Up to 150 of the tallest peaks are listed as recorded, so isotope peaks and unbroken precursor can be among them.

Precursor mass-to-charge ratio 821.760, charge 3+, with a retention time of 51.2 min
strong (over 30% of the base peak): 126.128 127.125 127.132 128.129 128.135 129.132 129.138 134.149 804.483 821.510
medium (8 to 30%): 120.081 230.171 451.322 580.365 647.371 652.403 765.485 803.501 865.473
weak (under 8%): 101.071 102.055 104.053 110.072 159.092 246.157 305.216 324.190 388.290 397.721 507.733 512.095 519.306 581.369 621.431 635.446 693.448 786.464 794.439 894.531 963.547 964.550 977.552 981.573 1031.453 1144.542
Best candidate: (tmtpro)-DVQFAVQQVLQEEHFDAR
Chance of being right: 0.90
Other possibilities: n/a
Calculated mass: 2462.2515 Da | Intensity explained: 58% | Bond coverage: 8 of 17 | Organism: Mus musculus | Stretches of unproven order: D1-V2, Q7-V9, Q11-D16, A17-R18
Interpreted peaks:
101.071,imm Q
102.055,imm E
110.072,imm H
120.081,imm F
126.128,reporter
127.125,reporter
127.132,reporter
128.129,reporter
128.135,reporter
129.132,reporter
129.138,reporter
134.149,reporter
246.157,y2
305.216,cleaved tag
519.306,b2
647.371,b3
794.439,b4
865.473,b5
964.550,b6
1031.453,y8
1144.542,y9

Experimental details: The biological material was derived from Mus musculus. Recorded for this sample: material: medial prefrontal cortex. The digest was prepared with trypsin. Instrument of acquisition: Orbitrap Fusion Lumos.